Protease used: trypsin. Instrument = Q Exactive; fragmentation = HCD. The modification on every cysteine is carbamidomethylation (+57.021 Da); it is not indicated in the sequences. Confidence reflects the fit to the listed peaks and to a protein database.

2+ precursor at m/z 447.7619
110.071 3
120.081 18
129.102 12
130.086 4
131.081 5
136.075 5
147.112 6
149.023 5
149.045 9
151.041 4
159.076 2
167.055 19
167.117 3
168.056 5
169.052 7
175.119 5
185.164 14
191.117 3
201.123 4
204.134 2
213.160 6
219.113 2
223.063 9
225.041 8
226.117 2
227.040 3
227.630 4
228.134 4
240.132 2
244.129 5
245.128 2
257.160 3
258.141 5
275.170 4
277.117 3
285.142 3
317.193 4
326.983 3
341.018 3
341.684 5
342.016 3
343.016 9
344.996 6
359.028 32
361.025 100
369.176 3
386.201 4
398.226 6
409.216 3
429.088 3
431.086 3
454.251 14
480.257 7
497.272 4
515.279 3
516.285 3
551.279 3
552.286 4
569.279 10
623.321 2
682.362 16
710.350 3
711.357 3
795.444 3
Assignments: 175.119 y1 +R, 317.193 y3 +AA, 454.251 y4 +H, 227.630 y4^2, 569.279 y5 +D, 285.142 y5^2, 682.362 y6 +L, 341.684 y6^2, 795.444 y7 +L, 398.226 y7^2, 213.160 b2 +VL, 219.113 y4-17^2, 185.164 a2, 110.071 Imm-H
Proposed peptide: VLLDHAAR - firm
PTMs: none | Formula: C39H67N13O11 | Calculated mass: 893.5083 Da | Precursor mass error: +1.1 ppm | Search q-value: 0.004 | Precursor neutral mass: 893.509 Da | Order taken from the database: none